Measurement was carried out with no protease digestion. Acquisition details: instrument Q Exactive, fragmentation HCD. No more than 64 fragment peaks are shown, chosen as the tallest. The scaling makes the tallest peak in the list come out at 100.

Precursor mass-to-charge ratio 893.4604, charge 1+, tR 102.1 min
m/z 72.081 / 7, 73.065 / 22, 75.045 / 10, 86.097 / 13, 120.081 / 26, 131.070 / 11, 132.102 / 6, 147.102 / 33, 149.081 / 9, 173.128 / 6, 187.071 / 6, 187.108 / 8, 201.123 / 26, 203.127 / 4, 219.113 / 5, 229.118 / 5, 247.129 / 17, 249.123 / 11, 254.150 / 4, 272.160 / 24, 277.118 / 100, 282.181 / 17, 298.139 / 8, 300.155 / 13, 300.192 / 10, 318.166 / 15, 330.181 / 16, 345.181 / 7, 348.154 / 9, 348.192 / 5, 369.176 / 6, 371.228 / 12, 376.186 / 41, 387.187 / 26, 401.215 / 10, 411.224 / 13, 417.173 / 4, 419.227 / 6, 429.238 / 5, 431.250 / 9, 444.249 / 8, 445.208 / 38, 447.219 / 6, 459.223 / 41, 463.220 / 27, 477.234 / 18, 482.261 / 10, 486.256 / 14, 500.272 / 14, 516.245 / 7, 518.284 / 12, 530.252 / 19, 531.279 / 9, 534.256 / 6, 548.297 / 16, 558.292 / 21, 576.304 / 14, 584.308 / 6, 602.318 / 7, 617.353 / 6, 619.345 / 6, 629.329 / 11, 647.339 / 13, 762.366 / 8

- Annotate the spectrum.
  72.081 = Imm-V, 86.097 = Imm-L/I, 120.081 = Imm-F, 132.102 = y1, 173.128 = int(SL-CO), 187.071 = int(AD), 187.108 = int(VS), 201.123 = int(SL), 229.118 = y2-H2O, 247.129 = y2, 249.123 = a2, 254.150 = int(SLA-H2O), 272.160 = int(SLA), 277.118 = b2, 282.181 = int(VSL-H2O), 300.155 = y3-H2O, 300.192 = int(VSL), 318.166 = y3, 348.192 = a3, 371.228 = int(VSLA), 376.186 = b3, 387.187 = int(SLAD), 431.250 = y4, 445.208 = b4-H2O, 463.220 = b4, 500.272 = y5-H2O, 518.284 = y5, 558.292 = b5-H2O, 576.304 = b5, 617.353 = y6, 619.345 = a6, 629.329 = b6-H2O, 647.339 = b6, 762.366 = b7

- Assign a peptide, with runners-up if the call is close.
    FEVSLADL: secure, 99%

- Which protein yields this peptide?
  Small ribosomal subunit protein eS1 (RPS3A, P61247), residues 67 to 74.